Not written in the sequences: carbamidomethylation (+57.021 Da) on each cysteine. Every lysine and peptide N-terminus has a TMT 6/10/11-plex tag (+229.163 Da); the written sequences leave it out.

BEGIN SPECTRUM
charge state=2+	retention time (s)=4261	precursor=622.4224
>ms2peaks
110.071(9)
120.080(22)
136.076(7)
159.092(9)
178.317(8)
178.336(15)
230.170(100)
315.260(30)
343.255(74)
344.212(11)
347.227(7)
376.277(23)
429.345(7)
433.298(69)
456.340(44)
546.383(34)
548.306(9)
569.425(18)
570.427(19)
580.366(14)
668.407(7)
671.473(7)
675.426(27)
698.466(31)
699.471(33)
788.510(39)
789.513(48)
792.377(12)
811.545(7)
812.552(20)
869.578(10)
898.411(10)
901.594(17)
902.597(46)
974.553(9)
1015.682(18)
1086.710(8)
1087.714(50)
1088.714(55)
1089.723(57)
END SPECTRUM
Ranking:
  LILELGK - very high, 99%
Molecular formula: C53[13C]8H108N10[15N]2O14
Calculated monoisotopic mass: 1242.8317 Da
Mass error: -1.2 ppm
Explained intensity: 49%
Protein's organism: Homo sapiens
Observed mass: 1242.830 Da
What each peak is: [(230.170, "cleaved tag"), (315.260, "a1"), (343.255, "b1"), (376.277, "y1"), (433.298, "y2"), (456.340, "b2"), (546.383, "y3"), (569.425, "b3"), (675.426, "y4"), (698.466, "b4"), (788.510, "y5"), (811.545, "b5"), (901.594, "y6")]

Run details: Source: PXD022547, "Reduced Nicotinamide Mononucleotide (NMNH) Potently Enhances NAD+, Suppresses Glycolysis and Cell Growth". The sample comes from Homo sapiens. Sample details: material: cultured cells. Digestion protease: trypsin. Mass spectrometer Orbitrap Fusion Lumos, fragmentation HCD.